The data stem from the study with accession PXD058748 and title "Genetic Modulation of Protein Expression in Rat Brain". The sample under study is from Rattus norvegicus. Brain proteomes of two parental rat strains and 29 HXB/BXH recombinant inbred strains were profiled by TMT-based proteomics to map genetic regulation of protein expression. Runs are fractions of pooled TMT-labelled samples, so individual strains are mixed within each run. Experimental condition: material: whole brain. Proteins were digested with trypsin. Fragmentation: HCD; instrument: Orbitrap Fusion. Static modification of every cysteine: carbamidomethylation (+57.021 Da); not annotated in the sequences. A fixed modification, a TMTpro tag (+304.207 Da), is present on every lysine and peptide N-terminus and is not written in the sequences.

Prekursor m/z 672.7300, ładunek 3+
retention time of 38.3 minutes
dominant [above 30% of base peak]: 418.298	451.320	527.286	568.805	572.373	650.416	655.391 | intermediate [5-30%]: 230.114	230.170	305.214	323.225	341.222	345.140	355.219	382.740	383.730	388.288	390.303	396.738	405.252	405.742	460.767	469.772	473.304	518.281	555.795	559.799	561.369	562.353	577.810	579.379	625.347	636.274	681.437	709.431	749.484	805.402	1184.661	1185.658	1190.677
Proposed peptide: LPGHTQDTLVAQK (confident)
Chemical formula: C77[13C]14H152N20[15N]4O26; Precursor mass error: +1.0 ppm; Backbone bonds with an ion: 11 of 12; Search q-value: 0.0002; From protein: Choline O-acetyltransferase (Chat, P32738); Residues: 174-186; Observed mass: 2015.168 Da; Order not shown by the fragments: P2-G3
Matched peaks:
230.11	int TQ
305.21	intact tag
345.14	int TQD
355.22	b4^2+
390.30	a1
396.74	b5-H2O^2+
405.74	b5^2+
418.30	b1
451.32	y1
460.77	b6-H2O^2+
469.77	b6^2+
473.30	y6-H2O^2+
518.28	b7-H2O^2+
527.29	b7^2+
561.37	y2-H2O
562.35	y2-NH3
568.81	b8-H2O^2+
572.37	b3
577.81	b8^2+
579.38	y2
625.35	b9-H2O^2+
636.27	int PGHTQD
650.42	y3
681.44	a4
709.43	b4
749.48	y4